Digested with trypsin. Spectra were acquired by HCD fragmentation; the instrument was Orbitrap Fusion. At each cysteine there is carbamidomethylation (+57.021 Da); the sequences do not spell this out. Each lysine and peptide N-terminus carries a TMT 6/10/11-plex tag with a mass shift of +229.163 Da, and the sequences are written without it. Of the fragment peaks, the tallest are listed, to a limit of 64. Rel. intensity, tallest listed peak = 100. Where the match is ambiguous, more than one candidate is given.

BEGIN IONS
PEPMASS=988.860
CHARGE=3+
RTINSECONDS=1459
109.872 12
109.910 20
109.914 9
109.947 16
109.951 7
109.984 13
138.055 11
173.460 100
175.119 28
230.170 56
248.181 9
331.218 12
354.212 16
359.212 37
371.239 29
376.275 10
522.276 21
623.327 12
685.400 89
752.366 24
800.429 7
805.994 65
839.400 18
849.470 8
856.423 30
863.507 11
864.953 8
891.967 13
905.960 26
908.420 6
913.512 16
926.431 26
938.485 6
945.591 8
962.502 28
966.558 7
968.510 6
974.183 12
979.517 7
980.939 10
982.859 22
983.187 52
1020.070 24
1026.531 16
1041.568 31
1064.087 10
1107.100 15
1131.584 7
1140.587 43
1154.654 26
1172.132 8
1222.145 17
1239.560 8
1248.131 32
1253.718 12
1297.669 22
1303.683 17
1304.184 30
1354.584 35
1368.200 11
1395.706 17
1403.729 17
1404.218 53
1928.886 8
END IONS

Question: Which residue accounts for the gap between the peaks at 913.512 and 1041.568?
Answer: The separation is 128.056, consistent with glutamine (Q) at residue mass 128.059.

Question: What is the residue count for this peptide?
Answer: 22 residues long.

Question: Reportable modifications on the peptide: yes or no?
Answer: No, none.

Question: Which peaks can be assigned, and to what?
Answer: 175.119 [y1 +R]; 371.239 [y3 +PV]; 685.400 [y6 +TNV]; 800.429 [y7 +D]; 913.512 [y8 +L]; 1041.568 [y9 +Q]; 1154.654 [y10 +I]; 1253.718 [y11 +V]; 805.994 [y12^2+ +K]; 863.507 [y13^2+ +D]; 1020.070 [y16^2+ +PSE]; 1107.100 [y18^2+ +SS]; 1222.145 [y20^2+ +TE]; 1303.683 [y21^2+ +Y]; 359.212 [b1 +E]; 522.276 [b2 +Y]; 623.327 [b3 +T]; 752.366 [b4 +E]; 839.400 [b5 +S]; 926.431 [b6 +S]; 1239.560 [b9 +PSE]; 1354.584 [b10 +D]; 856.423 [b11^2+ +K]; 905.960 [b12^2+ +V]; 962.502 [b13^2+ +I]; 1026.531 [b14^2+ +Q]; 1140.587 [b16^2+ +LD]; 1248.131 [b18^2+ +TN]; 1297.669 [b19^2+ +V]; 354.212 [y3-17]; 908.420 [b6-18]; 1131.584 [b16-18^2+]; 331.218 [a1]; 982.859 [prec-18^3+]; 983.187 [prec-17^3+]; 230.170 [cleaved tag]; 1304.184 [y21^2+ isotope]

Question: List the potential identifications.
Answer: EYTESSPSEDKVIQLDTNVPVR
ID confidence: confident, 99%

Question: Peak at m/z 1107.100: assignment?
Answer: The peak at m/z 1107.100 is assigned to y18^2+, which represents the last 18 residues (SSPSEDKVIQLDTNVPVR), charge 2+.

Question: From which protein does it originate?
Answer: Intermembrane lipid transfer protein VPS13A (VPS13A, Q96RL7), residues 2583 to 2604.

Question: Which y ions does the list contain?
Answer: y1, y3, y6, y7, y8, y9, y10, y11, y12, y13, y16, y18, y20 and y21.

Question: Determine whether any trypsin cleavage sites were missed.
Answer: Missed cleavage count: 1; located after K11.